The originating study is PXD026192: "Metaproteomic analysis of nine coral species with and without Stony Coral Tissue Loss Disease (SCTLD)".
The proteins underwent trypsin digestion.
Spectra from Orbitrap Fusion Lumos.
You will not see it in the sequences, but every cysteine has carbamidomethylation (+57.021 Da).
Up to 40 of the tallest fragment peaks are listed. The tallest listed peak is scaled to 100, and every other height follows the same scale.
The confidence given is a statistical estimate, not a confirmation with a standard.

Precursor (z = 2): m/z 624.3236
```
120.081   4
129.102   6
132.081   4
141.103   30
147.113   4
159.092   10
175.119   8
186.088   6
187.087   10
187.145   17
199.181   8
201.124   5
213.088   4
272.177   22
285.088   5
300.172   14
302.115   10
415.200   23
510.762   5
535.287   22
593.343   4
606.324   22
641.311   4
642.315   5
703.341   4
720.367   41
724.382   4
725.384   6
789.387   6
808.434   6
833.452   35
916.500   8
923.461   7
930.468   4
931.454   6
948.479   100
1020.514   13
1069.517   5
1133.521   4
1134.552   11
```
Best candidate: LWDINTGSSVR
Confidence in the match: 0.90
Mods: none
Elemental formula: C54H86N16O18
Monoisotopic mass: 1246.6306 Da
Precursor error: +1.6 ppm
Bonds covered: 6 of 10
Neutral mass: 1246.633 Da
Residues whose order the peaks leave open: T6-V10
Interpreted peaks: 159.092 = W immonium | 175.119 = y1 | 272.177 = a2 | 300.172 = b2 | 302.115 = WD internal | 415.200 = b3 | 606.324 = y6 | 703.341 = y7-NH3 | 720.367 = y7 | 833.452 = y8 | 930.468 = y9-H2O | 931.454 = y9-NH3 | 948.479 = y9 | 1134.552 = y10